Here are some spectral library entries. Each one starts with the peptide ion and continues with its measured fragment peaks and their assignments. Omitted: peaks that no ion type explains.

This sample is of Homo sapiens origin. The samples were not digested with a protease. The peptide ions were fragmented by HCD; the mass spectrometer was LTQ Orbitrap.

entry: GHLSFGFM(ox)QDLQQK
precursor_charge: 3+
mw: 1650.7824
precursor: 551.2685
mz: [110.071, 120.080, 129.102, 130.086, 147.112, 167.092, 195.087, 201.122, 229.117, 242.149, 244.092, 257.159, 258.143, 275.170, 308.170, 385.218, 386.202, 395.201, 403.230, 447.200, 453.719, 516.311, 524.258, 529.933, 542.274, 571.296, 581.282, 599.291, 631.339, 718.364, 728.351, 741.387, 742.371, 746.360, 759.397, 842.437, 893.395, 906.428]
intensity: [18, 100, 61, 12, 16, 11, 54, 10, 7, 7, 10, 16, 21, 24, 24, 12, 18, 9, 13, 8, 11, 26, 20, 12, 9, 7, 12, 71, 48, 24, 11, 11, 43, 80, 48, 9, 12, 13]
ion: ["immonium H", "immonium F", "y1-18", "y1-17", "y1", "a2", "b2", "int(LS)", "int(DL)", "int(LQ)", "int(QD)", "y2-18", "y2-17", "y2", "b3", "y3-18", "y3-17", "b4", "y3", "b8^2", "y7^2", "y4", "b5-18", "precursor-64^3", "b5", "a6", "b6-18", "b6", "y5", "a7", "b7-18", "y6-18", "y6-17", "b7", "y6", "y7-64", "b8", "y7"]
Reliability: firm

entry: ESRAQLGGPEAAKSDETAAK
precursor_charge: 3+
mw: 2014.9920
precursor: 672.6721
mz: [129.102, 130.085, 147.112, 200.138, 218.149, 227.101, 390.233, 425.216, 444.217, 460.734, 496.254, 513.250, 519.275, 548.769, 549.274, 560.773, 572.274, 609.298, 629.654, 666.314, 666.665, 685.359, 703.320, 721.332, 742.379, 749.366, 781.391, 799.401, 849.424, 920.467, 991.494, 1025.492, 1096.534, 1139.576, 1167.574]
intensity: [100, 19, 41, 14, 27, 21, 15, 19, 10, 17, 17, 21, 9, 9, 12, 22, 24, 22, 26, 15, 35, 28, 11, 72, 21, 11, 12, 69, 42, 36, 27, 42, 29, 10, 42]
ion: ["y1-18", "y1-17", "y1", "y2-18", "y2", "int(PE)", "y4", "y8^2", "b4", "y9^2", "y10^2", "b10^2", "y5", "b11^2", "b11^2 iso1", "y11^2", "b5", "y12^2", "y19^3", "y14^2", "precursor-18^3", "b6", "y7-18", "y7", "b7", "b15^2", "b8-18", "b8", "y8", "y9", "y10", "b10", "b11", "a12", "b12"]
Reliability: firm